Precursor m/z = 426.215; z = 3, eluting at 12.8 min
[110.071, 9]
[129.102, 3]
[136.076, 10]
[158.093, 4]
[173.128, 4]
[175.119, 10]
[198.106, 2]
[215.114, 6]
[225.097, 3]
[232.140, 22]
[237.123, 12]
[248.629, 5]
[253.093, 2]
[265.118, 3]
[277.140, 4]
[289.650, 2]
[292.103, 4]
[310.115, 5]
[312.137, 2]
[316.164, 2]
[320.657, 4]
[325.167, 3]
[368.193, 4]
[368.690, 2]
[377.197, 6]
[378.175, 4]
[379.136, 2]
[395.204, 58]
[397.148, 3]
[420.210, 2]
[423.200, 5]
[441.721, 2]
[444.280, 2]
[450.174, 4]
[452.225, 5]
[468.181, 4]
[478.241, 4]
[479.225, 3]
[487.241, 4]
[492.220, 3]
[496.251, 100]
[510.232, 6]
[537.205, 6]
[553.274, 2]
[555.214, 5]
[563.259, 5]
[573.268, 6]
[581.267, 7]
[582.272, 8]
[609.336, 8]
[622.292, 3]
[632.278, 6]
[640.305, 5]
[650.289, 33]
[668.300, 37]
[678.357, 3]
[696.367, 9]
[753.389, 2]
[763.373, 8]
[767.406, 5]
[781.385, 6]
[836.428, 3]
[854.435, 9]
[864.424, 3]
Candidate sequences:
- LGDHSASITYGR (almost certain)
Modified residues: none
Calculated mass: 1275.6208 Da
Bond coverage: 9 of 11
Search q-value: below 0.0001
Species: Akkermansia muciniphila
Precursor neutral mass: 1275.623 Da
Residues the ladder does not order: G2-H4
Explained peaks:
110.071 imm H
136.076 imm Y
158.093 y1-NH3
175.119 y1
198.106 y3++
215.114 y2-NH3
225.097 int HS
232.140 y2
237.123 int TY-CO
248.629 y4++
253.093 int DH
265.118 int TY
310.115 int GDH
378.175 y3-NH3
395.204 y3
397.148 int GDHS
420.210 p-H2O+++
423.200 b4
441.721 b9++
478.241 y4-H2O
479.225 y4-NH3
487.241 y9-H2O++
492.220 b5-H2O
496.251 y4
510.232 b5
553.274 a6
563.259 b6-H2O
573.268 y11-H2O++
581.267 b6
582.272 y11++
609.336 y5
640.305 a7
650.289 b7-H2O
668.300 b7
678.357 y6-H2O
696.367 y6
753.389 a8
763.373 b8-H2O
767.406 y7
781.385 b8
836.428 y8-H2O
854.435 y8
864.424 b9-H2O

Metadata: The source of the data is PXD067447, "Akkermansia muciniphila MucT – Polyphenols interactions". Sample origin: Akkermansia muciniphila ATCC BAA-835. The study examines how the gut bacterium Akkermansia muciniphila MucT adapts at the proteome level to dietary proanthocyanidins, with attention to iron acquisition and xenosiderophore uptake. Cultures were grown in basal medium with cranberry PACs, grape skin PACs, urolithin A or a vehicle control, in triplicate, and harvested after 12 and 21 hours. Sample conditions: strain: MucT (ATCC BAA-835); material: cells; medium: basal medium; treatment: vehicle control; time: 21 h. Peptides were generated by digestion with trypsin. The spectra come from Orbitrap Exploris 480, and fragmentation was by HCD.